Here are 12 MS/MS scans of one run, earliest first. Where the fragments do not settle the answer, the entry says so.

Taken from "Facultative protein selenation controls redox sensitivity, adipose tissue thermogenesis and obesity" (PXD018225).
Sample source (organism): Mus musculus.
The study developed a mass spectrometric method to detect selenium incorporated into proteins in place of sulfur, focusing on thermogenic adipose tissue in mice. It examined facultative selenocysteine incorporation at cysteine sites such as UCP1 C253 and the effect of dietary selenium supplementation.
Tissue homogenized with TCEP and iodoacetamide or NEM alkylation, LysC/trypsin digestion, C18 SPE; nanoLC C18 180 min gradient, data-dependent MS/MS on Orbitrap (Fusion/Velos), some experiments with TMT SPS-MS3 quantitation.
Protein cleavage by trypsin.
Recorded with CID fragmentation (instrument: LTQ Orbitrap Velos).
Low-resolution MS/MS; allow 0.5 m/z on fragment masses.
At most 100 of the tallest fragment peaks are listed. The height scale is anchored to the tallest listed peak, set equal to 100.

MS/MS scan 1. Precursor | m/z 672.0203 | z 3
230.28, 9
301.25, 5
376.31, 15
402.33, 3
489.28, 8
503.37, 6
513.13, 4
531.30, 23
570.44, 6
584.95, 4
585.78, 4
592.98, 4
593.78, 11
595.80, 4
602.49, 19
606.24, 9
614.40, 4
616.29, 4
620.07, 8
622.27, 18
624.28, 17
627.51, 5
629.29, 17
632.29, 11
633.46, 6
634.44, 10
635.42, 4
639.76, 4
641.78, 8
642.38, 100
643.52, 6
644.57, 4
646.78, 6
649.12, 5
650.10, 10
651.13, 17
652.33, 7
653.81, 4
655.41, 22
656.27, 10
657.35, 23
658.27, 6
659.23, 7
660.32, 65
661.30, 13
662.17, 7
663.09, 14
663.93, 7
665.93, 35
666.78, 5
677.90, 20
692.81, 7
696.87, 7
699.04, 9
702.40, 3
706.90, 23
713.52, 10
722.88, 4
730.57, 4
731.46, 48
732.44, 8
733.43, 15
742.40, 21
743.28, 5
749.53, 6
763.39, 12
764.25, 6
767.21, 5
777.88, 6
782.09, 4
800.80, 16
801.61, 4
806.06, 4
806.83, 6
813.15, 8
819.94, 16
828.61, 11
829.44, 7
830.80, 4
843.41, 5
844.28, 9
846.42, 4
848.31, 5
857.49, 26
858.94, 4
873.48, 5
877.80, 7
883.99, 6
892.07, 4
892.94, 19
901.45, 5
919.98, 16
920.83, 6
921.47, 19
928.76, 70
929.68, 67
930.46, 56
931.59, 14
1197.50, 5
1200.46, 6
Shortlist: {"(+229.16)-ATEEPSGTGSDELIK(+229.16) with a sodium ion in place of a proton (+21.982 Da) (unlocalised)": 0.90}
Protein: Caveolae-associated protein 1 (Cavin1, O54724) | Residues: 33-47
Peak annotations: 301.25 -> b1, 376.31 -> y1, 402.33 -> b2, 489.28 -> y2, 503.37 -> a3, 531.30 -> b3, 602.49 -> y3, 629.29 -> y10^2+, 642.38 -> b11^2+ or b4-18, 660.32 -> b4, 661.30 -> b4 isotope, 665.93 -> parent-18^3+, 677.90 -> y11^2+, 706.90 -> b12^2+, 713.52 -> y4-18, 731.46 -> y4, 732.44 -> y4 isotope, 733.43 -> y12-18^2+, 742.40 -> y12^2+, 763.39 -> b13^2+, 819.94 -> b14^2+, 857.49 -> y14^2+, 901.45 -> b7

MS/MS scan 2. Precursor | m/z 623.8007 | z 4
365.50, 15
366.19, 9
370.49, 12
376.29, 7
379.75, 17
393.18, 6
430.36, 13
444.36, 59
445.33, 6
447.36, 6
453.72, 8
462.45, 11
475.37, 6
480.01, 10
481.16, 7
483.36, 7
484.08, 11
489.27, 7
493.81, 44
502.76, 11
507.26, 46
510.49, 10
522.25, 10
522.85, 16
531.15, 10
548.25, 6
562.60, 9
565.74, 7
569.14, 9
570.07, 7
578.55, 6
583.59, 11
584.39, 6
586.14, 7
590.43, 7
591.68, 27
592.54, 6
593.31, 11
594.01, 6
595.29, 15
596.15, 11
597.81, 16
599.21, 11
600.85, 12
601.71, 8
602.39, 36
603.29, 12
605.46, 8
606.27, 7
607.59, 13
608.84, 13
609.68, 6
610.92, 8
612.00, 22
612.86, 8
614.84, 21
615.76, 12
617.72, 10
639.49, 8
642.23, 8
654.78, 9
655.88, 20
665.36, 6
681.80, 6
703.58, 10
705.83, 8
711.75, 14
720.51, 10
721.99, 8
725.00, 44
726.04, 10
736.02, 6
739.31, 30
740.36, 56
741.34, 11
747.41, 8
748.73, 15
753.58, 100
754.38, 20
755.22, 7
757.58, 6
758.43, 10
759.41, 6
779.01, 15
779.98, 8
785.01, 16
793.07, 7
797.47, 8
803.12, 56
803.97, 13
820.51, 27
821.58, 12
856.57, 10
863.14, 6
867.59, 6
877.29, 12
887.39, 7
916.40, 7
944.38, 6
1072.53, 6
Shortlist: {"(+229.16)-YC(+125.05)HEVGPC(+125.05)AEALHAQVER selected as M+1": 0.99}
Formula: C105[13C]4H164N29[15N]O33S2 | Calculated mass: 2490.1623 Da | Cleavages seen: 12 of 17 | Protein: Myb-binding protein 1A (Mybbp1a, Q7TPV4) | Residues: 889-906
Peak annotations: 379.75 -> b3^2+, 393.18 -> b1, 444.36 -> b4^2+, 493.81 -> b5^2+, 522.25 -> b6^2+, 531.15 -> y4, 562.60 -> y10^2+, 593.31 -> a2, 602.39 -> y5, 720.51 -> b9^2+, 725.00 -> y12^2+, 739.31 -> y6, 740.36 -> b3-18, 741.34 -> b3-18 isotope, 753.58 -> y13^2+, 758.43 -> b3, 759.41 -> b3 isotope, 785.01 -> b10^2+, 803.12 -> y14^2+, 820.51 -> b11^2+, 867.59 -> y15^2+, 887.39 -> b4

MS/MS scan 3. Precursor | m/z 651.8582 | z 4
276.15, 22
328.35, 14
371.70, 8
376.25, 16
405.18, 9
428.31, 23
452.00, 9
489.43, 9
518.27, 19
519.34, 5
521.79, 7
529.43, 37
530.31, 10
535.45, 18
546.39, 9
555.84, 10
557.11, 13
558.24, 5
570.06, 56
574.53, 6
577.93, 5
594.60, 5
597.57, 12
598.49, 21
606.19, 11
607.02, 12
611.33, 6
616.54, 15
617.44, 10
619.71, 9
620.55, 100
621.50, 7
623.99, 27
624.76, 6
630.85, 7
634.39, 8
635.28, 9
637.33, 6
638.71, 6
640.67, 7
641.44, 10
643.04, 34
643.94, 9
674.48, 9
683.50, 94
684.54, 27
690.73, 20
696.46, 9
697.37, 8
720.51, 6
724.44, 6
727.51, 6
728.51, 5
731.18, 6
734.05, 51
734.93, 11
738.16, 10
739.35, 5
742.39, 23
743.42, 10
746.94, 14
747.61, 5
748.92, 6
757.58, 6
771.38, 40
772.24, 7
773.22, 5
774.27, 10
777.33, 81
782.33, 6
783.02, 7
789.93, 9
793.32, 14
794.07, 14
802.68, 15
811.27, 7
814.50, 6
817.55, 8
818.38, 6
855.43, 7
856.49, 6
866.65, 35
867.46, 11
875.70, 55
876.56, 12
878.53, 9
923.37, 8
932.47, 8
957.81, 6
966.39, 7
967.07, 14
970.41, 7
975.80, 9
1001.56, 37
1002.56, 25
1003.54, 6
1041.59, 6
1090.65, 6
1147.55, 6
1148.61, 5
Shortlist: {"(+229.16)-LTLYD(-18.01)IAHTPGVAADLSHIETR": 0.75, "(+229.16)-LT(-18.01)LYDIAHTPGVAADLSHIETR": 0.10, "other": 0.15}
The site of the modification is ambiguous.
Protein: Malate dehydrogenase, mitochondrial (Mdh2, P08249) | Residues: 53-74
Peak annotations (first sequence): 276.15 -> y2, 328.35 -> y5^2+, 405.18 -> y3, 428.31 -> y7^2+, 518.27 -> y4, 519.34 -> y4 isotope, 529.43 -> a3, 535.45 -> y15^3+, 570.06 -> b8^2+, 606.19 -> y11^2+, 620.55 -> b9^2+, 635.28 -> y12^2+, 637.33 -> y5-18, 683.50 -> y13^2+, 720.51 -> b4, 724.44 -> y6-18, 734.05 -> y14^2+, 742.39 -> y6, 743.42 -> y6 isotope, 746.94 -> b12^2+, 777.33 -> b20^3+, 802.68 -> y15^2+, 817.55 -> b5, 855.43 -> y7, 866.65 -> b15-18^2+, 875.70 -> b15^2+, 932.47 -> b16^2+, 970.41 -> y8, 975.80 -> b17^2+, 1001.56 -> b7, 1002.56 -> b7 isotope, 1041.59 -> y9

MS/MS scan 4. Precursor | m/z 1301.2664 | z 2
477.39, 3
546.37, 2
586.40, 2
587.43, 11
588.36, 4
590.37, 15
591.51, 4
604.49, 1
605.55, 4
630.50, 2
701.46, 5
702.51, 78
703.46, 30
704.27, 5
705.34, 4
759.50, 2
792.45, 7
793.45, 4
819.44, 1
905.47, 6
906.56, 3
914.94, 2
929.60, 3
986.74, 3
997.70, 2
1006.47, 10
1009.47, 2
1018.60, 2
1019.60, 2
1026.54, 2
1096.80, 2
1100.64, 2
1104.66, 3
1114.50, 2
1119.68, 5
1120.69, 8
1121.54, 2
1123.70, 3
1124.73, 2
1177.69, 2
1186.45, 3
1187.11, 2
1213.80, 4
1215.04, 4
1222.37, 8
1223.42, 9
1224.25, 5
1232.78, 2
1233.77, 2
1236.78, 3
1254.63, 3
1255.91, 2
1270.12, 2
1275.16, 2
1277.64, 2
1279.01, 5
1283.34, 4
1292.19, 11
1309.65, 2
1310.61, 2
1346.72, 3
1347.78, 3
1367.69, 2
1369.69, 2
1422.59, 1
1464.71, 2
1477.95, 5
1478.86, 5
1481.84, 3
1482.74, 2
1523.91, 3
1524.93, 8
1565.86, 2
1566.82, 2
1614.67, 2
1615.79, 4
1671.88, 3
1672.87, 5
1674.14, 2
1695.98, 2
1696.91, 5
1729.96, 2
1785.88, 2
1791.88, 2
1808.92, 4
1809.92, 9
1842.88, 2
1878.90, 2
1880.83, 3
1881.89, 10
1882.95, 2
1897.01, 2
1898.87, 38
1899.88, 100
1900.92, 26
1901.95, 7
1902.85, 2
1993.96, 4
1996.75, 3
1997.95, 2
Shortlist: {"(+229.16)-K(+229.16)N(+0.98)GGLGHMNITLLSDITK(+229.16) selected as M+1": 0.90}
Formula: C106[13C]12H201N26[15N]3O33S | Calculated mass: 2599.4976 Da | Cleavages seen: 14 of 17 | Protein: Thioredoxin-dependent peroxide reductase, mitochondrial (Prdx3, P20108) | Residues: 150-167
Peak annotations: 477.39 -> y2, 587.43 -> b1, 588.36 -> b1 isotope, 590.37 -> y3, 591.51 -> y3 isotope, 702.51 -> b2, 703.46 -> b2 isotope, 759.50 -> b3, 792.45 -> y5, 793.45 -> y5 isotope, 905.47 -> y6, 906.56 -> y6 isotope, 929.60 -> b5, 986.74 -> b6, 1006.47 -> b15^2+, 1018.60 -> y7, 1119.68 -> y8, 1123.70 -> b7, 1124.73 -> b7 isotope, 1232.78 -> y9, 1233.77 -> y9 isotope, 1236.78 -> b8-18, 1254.63 -> b8, 1346.72 -> y10, 1347.78 -> y10 isotope, 1477.95 -> y11, 1478.86 -> y11 isotope, 1481.84 -> b10, 1482.74 -> b10 isotope, 1565.86 -> b11-17, 1566.82 -> b11-17 isotope, 1671.88 -> y13, 1695.98 -> b12, 1808.92 -> b13, 1881.89 -> y16-17, 1882.95 -> y16-17 isotope, 1898.87 -> y16

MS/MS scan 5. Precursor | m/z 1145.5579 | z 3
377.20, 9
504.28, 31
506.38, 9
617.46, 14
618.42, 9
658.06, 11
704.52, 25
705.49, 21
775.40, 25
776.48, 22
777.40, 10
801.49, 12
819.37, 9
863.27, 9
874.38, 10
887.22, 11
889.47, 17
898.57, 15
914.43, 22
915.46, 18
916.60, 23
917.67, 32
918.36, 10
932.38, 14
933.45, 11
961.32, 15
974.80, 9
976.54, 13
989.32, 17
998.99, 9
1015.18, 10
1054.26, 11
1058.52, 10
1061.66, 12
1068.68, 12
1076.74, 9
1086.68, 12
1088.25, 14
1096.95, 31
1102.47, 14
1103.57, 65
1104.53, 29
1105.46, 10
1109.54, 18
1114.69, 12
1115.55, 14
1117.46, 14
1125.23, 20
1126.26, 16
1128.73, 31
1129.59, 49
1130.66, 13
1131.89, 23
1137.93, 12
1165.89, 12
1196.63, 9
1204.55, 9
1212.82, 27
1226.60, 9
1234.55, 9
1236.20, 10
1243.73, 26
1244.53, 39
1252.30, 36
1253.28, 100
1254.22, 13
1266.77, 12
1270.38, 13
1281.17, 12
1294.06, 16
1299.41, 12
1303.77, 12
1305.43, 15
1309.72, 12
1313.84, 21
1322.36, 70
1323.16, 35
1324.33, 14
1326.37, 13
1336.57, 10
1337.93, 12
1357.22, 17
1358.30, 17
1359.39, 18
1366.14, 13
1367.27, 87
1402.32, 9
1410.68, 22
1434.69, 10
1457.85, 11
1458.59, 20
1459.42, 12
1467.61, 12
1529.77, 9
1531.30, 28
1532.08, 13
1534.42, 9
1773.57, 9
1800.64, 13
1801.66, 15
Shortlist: {"NETASQTSLPDVNNEGDQAVMEETVASLQK(+229.16)": 0.90}
Formula: C138[13C]4H233N38[15N]O57S | Calculated mass: 3433.6358 Da | Error: +4.7 ppm | Cleavages seen: 11 of 29 | Protein: Golgb1 protein (Golgb1, B2RWW2) | Residues: 454-483
Peak annotations: 504.28 -> y2, 617.46 -> y3, 704.52 -> y4, 775.40 -> y5, 819.37 -> b8, 874.38 -> y6, 889.47 -> y14^2+, 914.43 -> b9-18, 917.67 -> y15^2+, 932.38 -> b9, 1086.68 -> y8-18, 1096.95 -> y18^2+, 1165.89 -> b22^2+, 1226.60 -> b12-17, 1252.30 -> y21^2+, 1281.17 -> b24^2+, 1366.14 -> b26^2+

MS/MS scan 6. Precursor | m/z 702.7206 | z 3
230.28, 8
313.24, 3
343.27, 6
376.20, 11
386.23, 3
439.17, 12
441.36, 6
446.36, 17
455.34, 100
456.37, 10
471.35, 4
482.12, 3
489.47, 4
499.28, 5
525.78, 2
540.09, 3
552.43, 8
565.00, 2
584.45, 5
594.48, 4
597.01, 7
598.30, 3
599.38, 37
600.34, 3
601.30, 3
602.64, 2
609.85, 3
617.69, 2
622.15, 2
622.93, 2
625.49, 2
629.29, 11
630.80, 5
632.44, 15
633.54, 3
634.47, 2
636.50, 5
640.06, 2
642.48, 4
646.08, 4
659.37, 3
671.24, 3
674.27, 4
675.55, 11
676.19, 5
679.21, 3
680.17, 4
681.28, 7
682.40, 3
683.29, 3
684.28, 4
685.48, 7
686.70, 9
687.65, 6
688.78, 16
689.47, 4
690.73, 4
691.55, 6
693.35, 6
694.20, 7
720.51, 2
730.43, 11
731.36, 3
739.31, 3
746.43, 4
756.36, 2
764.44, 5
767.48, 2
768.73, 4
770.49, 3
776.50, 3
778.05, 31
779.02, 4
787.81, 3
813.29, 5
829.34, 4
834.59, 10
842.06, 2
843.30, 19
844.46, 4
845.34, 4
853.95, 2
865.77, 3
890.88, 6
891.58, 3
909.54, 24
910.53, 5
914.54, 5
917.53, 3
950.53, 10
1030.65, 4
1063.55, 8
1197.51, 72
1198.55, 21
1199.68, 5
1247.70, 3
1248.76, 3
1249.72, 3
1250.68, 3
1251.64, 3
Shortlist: {"C(+125.05)PLLK(+229.16)PWALTFSYGR": 0.99}
Formula: C98[13C]4H153N22[15N]O23S | Calculated mass: 2105.1335 Da | Error: +3.1 ppm | Cleavages seen: 7 of 14
Peak annotations: 439.17 -> b3, 446.36 -> b5-18^2+, 455.34 -> b5^2+, 552.43 -> b4, 599.38 -> y10^2+, 629.29 -> y5, 632.44 -> b8^2+, 688.78 -> b9^2+, 730.43 -> y6, 731.36 -> y6 isotope, 778.05 -> y11^2+, 834.59 -> y12^2+, 843.30 -> y7, 844.46 -> y7 isotope, 909.54 -> b5, 910.53 -> b5 isotope, 914.54 -> y8, 1197.51 -> y10, 1198.55 -> y10 isotope

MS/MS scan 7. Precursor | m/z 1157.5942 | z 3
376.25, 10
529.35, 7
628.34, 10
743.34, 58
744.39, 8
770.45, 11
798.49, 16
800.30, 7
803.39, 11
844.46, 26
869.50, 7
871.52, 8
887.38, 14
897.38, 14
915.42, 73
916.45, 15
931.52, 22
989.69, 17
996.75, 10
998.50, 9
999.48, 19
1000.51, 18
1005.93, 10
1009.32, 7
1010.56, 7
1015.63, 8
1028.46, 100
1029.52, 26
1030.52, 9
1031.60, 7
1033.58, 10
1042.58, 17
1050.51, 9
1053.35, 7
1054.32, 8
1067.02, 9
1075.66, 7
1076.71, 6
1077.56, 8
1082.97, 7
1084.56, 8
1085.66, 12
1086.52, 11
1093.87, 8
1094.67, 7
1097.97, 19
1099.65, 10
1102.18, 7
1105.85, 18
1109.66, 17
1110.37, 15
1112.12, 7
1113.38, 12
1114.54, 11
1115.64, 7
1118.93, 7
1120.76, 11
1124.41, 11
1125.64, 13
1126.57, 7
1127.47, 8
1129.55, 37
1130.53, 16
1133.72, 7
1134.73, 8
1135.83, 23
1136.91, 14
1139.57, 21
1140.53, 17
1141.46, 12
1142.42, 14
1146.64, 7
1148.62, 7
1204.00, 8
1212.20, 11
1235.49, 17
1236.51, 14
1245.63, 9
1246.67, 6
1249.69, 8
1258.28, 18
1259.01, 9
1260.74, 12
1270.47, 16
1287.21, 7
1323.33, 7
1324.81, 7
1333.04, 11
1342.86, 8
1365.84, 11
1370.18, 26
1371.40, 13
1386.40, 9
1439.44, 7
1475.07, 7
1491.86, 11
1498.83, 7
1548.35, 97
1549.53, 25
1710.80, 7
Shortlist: no reliable match

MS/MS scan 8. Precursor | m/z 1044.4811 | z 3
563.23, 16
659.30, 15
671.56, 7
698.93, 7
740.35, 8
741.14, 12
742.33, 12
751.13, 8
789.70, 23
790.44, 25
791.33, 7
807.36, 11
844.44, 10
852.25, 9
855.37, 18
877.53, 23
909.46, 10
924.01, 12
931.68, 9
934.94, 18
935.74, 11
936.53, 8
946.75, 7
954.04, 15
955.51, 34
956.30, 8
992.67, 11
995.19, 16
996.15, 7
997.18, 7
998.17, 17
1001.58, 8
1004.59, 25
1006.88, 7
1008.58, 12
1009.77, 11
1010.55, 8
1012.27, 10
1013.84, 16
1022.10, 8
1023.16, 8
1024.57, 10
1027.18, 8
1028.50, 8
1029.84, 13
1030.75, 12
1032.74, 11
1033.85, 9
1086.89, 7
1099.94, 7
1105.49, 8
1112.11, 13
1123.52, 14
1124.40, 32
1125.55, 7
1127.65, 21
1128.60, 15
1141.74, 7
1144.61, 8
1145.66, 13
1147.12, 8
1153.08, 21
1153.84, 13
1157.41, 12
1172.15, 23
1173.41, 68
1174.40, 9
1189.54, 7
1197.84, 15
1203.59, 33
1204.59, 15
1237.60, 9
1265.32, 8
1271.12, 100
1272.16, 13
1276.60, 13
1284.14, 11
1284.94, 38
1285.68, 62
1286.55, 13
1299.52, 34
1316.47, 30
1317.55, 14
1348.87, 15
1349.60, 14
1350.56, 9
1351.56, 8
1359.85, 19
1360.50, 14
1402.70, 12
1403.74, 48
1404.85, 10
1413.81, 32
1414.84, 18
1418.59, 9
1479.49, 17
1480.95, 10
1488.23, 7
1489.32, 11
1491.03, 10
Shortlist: {"(+229.16)-EAQNTC(+125.05)AMLTTFNEVDMSNIQEMR selected as M+1": 0.40, "(+229.16)-EAQN(+0.98)TC(+125.05)AMLTTFNEVDMSNIQEMR": 0.25, "(+229.16)-EAQ(+0.98)NTC(+125.05)AMLTTFNEVDMSNIQEMR": 0.10, "(+229.16)-EAQNTC(+125.05)AMLTTFN(+0.98)EVDMSNIQEMR": 0.10, "other": 0.15}
Protein: Dihydrolipoyllysine-residue succinyltransferase component of 2-oxoglutarate dehydrogenase complex, mitochondrial (Dlst, Q9D2G2) | Residues: 241-264
Peak annotations (first sequence): 563.23 -> y4, 790.44 -> y6, 791.33 -> y6 isotope, 877.53 -> y7, 1001.58 -> b6, 1004.59 -> b15^2+, 1008.58 -> y8, 1105.49 -> y9-18, 1123.52 -> y9, 1127.65 -> b17^2+, 1203.59 -> b8, 1204.59 -> b8 isotope, 1284.94 -> b20^2+, 1348.87 -> b21^2+

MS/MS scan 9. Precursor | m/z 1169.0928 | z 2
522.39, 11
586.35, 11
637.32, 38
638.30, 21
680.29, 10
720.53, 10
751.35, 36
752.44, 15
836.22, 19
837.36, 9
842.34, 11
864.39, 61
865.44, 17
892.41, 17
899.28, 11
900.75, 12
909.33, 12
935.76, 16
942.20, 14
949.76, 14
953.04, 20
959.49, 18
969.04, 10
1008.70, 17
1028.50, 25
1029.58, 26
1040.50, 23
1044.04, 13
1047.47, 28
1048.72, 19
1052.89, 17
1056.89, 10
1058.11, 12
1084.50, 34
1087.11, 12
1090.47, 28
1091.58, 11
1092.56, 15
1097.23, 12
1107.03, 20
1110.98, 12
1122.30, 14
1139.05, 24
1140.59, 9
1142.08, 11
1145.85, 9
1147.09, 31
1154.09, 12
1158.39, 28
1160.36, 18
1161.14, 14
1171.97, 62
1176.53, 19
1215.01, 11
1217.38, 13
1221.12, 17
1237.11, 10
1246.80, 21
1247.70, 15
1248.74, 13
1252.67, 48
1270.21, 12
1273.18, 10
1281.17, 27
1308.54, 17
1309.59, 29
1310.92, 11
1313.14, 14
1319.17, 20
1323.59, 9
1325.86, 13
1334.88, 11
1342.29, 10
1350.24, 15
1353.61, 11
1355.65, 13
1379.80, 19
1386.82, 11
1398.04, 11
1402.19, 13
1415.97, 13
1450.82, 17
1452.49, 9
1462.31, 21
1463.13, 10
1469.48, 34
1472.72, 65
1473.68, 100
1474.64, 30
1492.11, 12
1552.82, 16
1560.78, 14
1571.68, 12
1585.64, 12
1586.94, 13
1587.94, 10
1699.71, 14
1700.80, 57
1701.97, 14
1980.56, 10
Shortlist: unknown

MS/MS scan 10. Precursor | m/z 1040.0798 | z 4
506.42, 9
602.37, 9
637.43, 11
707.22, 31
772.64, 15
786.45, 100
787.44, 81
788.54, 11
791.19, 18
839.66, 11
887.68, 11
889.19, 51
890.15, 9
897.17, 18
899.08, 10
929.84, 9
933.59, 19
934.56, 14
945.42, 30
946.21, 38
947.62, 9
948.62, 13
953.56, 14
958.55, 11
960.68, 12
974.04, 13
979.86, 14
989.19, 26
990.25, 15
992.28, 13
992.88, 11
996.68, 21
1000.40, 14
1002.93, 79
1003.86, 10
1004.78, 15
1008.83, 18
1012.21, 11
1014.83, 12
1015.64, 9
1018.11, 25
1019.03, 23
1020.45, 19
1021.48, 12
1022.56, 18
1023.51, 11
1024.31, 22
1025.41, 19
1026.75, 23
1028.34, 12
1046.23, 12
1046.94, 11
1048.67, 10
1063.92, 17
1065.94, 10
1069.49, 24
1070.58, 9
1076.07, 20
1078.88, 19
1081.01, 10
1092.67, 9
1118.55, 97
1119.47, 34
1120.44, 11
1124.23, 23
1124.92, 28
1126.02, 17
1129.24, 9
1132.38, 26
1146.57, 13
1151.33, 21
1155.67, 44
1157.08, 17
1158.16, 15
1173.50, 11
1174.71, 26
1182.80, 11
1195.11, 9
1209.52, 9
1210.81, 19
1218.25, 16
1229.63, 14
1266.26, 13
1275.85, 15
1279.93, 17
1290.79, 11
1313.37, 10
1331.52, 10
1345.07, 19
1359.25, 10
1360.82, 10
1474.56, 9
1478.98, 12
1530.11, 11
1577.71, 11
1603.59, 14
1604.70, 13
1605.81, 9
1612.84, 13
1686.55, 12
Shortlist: {"(+229.16)-K(+229.16)ILDPNSGEPAPVLSSPTPTDLSTFLSFPSPEK(+229.16) selected as M+1": 0.95}
Formula: C181[13C]12H306N39[15N]3O58 | Calculated mass: 4155.2600 Da | Cleavages seen: 11 of 32 | Protein: Ran GTPase-activating protein 1 (Rangap1, P46061) | Residues: 415-447
Peak annotations: 602.37 -> y3, 707.22 -> b9^2+, 786.45 -> y5, 791.19 -> b11^2+, 839.66 -> b12^2+, 889.19 -> b13^2+, 933.59 -> y6, 934.56 -> y6 isotope, 945.42 -> b14^2+, 989.19 -> b15^2+, 1020.45 -> y7, 1021.48 -> y7 isotope, 1345.07 -> b22^2+

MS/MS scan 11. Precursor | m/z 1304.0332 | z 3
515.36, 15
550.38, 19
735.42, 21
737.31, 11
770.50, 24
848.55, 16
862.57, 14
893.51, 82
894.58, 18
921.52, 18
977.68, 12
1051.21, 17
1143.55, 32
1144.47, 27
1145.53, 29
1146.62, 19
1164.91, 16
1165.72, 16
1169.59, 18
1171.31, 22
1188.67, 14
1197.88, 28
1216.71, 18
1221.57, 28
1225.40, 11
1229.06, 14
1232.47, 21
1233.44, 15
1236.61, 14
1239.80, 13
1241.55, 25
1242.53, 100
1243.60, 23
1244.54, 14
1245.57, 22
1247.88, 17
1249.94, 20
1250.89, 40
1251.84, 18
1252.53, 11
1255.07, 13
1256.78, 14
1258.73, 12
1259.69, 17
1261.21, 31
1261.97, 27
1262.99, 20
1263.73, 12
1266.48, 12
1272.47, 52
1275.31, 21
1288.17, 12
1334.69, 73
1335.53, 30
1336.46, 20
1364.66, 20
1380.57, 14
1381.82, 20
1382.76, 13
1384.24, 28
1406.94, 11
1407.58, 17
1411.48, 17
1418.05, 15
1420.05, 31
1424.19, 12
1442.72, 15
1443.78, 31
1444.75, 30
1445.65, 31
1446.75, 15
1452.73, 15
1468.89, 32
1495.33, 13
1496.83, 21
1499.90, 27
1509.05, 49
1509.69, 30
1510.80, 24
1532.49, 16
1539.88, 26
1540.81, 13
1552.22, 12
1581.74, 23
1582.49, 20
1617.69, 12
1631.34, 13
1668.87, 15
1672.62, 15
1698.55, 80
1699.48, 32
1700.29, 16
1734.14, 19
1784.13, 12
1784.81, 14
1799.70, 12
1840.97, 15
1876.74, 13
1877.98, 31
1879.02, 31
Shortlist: {"(+229.16)-LTAPSC(+125.05)SEVPLQ(+0.98)GYQQALEASMK(+229.16)PFVSSK(+229.16)": 0.40, "(+229.16)-LTAPSC(+125.05)SEVPLQGYQQ(+0.98)ALEASMK(+229.16)PFVSSK(+229.16)": 0.25, "(+229.16)-LTAPSC(+125.05)SEVPLQGYQ(+0.98)QALEASMK(+229.16)PFVSSK(+229.16)": 0.25}
The site of the modification is ambiguous.
Protein: Enoyl-[acyl-carrier-protein] reductase, mitochondrial (Mecr, Q9DCS3) | Residues: 340-368
Peak annotations (first sequence): 515.36 -> b3, 550.38 -> y3, 770.50 -> y10^2+, 893.51 -> y6, 894.58 -> y6 isotope, 1143.55 -> b8, 1144.47 -> b8 isotope, 1221.57 -> b20^2+, 1242.53 -> b9, 1243.60 -> b9 isotope, 1250.89 -> y7, 1251.84 -> y7 isotope, 1334.69 -> y20^2+, 1381.82 -> y8, 1382.76 -> y8 isotope, 1384.24 -> y21^2+, 1452.73 -> b11, 1468.89 -> y9, 1509.05 -> b23^2+, 1539.88 -> y10, 1540.81 -> y10 isotope, 1581.74 -> b12, 1631.34 -> b25^2+, 1668.87 -> y11, 1698.55 -> y26^2+, 1734.14 -> y27^2+, 1784.81 -> y28^2+ or b14-17

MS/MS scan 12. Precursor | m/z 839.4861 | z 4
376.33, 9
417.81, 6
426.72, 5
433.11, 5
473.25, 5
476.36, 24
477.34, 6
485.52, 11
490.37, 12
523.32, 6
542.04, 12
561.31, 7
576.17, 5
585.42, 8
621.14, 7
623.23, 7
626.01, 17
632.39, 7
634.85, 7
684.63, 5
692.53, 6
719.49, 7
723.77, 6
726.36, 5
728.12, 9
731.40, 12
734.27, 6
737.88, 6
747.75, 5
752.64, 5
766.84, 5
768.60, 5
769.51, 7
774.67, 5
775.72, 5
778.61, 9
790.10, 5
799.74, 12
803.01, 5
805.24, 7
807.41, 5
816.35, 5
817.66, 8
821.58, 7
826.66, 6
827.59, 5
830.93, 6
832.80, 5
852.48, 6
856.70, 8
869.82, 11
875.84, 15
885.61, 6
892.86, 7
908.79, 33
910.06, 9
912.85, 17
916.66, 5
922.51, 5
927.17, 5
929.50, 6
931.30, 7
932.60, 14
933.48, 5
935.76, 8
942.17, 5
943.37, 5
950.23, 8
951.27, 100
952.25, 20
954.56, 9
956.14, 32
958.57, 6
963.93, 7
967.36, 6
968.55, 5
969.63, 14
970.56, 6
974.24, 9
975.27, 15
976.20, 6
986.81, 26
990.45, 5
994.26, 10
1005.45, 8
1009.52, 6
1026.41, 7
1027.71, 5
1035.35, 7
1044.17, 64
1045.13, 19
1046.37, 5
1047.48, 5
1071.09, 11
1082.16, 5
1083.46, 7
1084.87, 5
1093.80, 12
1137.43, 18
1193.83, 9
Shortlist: {"(+229.16)-LPDLTTVISVDAPLPGTLLLDDIVAAGGK(+229.16) plus a sodium ion in place of a proton (+21.982 Da), site not determined": 0.90}
Protein: Medium-chain acyl-CoA ligase ACSF2, mitochondrial (Acsf2, Q8VCW8) | Residues: 210-238
Peak annotations: 376.33 -> y1, 485.52 -> b7^2+, 490.37 -> y3, 542.04 -> b8^2+, 561.31 -> y4, 632.39 -> y5, 728.12 -> b12^2+, 731.40 -> y6, 769.51 -> b5, 910.06 -> b16^2+, 951.27 -> y17^2+, 969.63 -> b7, 970.56 -> b7 isotope, 986.81 -> y18^2+, 1044.17 -> y19^2+, 1093.80 -> y20^2+, 1137.43 -> y21^2+, 1193.83 -> y22^2+